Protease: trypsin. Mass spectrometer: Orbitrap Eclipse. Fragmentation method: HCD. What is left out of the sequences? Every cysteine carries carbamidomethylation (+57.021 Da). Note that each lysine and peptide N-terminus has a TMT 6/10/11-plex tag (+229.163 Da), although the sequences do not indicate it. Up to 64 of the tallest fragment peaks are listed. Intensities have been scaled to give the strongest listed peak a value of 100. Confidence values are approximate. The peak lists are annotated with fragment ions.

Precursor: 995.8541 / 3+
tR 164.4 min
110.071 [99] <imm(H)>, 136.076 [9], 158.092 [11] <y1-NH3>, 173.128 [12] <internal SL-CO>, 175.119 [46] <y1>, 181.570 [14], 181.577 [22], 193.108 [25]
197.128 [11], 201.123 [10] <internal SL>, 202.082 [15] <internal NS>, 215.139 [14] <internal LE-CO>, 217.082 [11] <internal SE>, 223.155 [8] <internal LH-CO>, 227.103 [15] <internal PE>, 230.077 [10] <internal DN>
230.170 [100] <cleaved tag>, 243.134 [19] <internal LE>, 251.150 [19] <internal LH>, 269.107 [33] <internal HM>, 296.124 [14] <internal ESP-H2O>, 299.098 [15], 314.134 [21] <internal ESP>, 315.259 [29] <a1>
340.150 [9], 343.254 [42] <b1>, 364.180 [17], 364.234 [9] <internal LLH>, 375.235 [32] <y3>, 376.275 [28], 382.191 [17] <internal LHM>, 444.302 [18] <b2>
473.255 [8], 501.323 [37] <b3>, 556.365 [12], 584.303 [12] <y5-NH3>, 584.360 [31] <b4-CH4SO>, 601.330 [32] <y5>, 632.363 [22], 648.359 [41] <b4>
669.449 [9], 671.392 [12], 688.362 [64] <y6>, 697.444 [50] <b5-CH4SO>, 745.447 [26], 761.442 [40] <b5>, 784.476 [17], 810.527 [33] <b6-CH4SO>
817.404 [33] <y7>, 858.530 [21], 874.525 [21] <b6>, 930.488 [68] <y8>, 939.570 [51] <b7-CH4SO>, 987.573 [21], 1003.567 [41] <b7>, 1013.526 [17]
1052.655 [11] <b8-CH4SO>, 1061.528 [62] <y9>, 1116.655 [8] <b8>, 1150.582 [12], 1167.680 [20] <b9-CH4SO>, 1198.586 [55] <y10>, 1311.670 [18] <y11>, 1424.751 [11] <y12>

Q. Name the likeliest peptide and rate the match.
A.
- ITGM[Oxidation]LLEIDNSELLHMLESPESLR 99%